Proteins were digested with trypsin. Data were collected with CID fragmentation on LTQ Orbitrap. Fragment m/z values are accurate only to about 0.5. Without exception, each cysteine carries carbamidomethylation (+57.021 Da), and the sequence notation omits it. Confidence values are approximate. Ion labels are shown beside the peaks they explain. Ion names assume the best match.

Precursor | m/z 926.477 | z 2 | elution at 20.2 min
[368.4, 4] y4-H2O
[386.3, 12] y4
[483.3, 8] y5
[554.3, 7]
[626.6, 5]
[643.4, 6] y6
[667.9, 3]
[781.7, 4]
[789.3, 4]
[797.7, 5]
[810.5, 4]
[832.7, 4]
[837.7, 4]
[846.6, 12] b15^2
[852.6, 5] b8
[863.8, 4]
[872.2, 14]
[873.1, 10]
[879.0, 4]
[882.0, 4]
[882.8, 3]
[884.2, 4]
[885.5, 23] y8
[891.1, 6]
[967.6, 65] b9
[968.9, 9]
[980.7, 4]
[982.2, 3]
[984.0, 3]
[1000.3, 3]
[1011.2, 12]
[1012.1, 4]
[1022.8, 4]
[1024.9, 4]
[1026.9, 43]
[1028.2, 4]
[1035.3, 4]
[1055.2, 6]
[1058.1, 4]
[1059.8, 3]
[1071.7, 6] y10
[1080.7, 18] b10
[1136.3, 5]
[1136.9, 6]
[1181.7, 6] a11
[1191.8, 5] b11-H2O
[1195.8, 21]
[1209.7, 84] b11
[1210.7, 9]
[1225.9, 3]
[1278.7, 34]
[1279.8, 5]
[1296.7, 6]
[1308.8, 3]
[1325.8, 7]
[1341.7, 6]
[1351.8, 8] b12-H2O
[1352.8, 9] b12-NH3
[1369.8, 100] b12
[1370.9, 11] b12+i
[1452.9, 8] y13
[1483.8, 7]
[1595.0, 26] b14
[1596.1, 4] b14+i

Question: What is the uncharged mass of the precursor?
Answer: 1850.939 Da, the result of (m/z minus 1.00728) times 2.

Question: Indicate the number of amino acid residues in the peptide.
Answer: Residue count: 17.

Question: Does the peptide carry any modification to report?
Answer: No, there is none to report.

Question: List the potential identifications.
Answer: GLQTPQRADLECPKPAA, 0.99

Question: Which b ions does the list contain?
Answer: b8, b9, b10, b11, b12, b14 and b15.

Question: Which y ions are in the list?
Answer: y4, y5, y6, y8, y10 and y13.

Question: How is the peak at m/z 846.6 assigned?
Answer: Identity of m/z 846.6: b15^2 - the first 15 residues (GLQTPQRADLECPKP), charge 2+.

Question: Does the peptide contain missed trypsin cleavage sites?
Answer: 1 found, after R7.